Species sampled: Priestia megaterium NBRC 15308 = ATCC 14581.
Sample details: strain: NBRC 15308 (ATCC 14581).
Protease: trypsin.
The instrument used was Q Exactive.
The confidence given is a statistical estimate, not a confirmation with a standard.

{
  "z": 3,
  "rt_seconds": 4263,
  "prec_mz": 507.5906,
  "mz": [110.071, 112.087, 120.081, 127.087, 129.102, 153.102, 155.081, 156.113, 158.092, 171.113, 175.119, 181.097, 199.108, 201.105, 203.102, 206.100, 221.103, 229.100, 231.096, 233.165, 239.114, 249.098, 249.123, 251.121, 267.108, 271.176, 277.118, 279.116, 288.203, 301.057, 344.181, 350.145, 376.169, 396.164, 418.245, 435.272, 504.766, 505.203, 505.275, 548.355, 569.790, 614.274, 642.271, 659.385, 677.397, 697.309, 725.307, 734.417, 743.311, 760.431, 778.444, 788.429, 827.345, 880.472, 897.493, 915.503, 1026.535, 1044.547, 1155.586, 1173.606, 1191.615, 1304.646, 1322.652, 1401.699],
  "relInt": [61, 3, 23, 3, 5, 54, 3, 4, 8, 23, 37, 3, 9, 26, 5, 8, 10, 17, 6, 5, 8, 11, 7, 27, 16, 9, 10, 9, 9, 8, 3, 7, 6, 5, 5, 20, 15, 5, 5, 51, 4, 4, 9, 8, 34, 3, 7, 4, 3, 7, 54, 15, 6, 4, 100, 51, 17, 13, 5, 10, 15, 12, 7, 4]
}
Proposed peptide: TPMFEHTELFLR
Posterior probability: 99%
Also possible: none
PTMs: none; Molecular formula: C70H105N17O19S; Calculated monoisotopic mass: 1519.7493 Da; Precursor error: +0.4 ppm; Cleavages seen: 10 of 11; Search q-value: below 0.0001; Protein: Histidine--tRNA ligase (hisS, A0A0B6AK36); Location: 41-52; Precursor neutral mass: 1519.750 Da
Assignments: {"897.49": "y7-18", "110.07": "immonium H", "778.44": "y6", "915.50": "y7", "548.36": "y4", "175.12": "y1", "677.40": "y5", "251.12": "MF-28 internal", "201.11": "PM-28 internal", "120.08": "immonium F", "171.11": "a2", "435.27": "y3", "1026.54": "y8-18", "229.10": "PM internal", "267.11": "EH internal", "1191.62": "y9", "1044.55": "y8", "1304.65": "y10-18", "249.10": "EH-18 internal", "277.12": "FE internal", "221.10": "HT-18 internal", "1173.61": "y9-18", "288.20": "y2", "642.27": "PMFEH internal", "271.18": "y2-17", "199.11": "b2", "279.12": "MF internal", "239.11": "HT internal", "659.39": "y5-18", "158.09": "y1-17", "760.43": "y6-18", "725.31": "b6-18", "1322.65": "y10", "249.12": "FE-28 internal", "231.10": "TE internal", "376.17": "PMF internal", "203.10": "TE-28 internal", "418.25": "y3-17", "1401.70": "y11-18", "181.10": "b2-18", "344.18": "TEL internal", "743.31": "b6", "112.09": "immonium R-17"}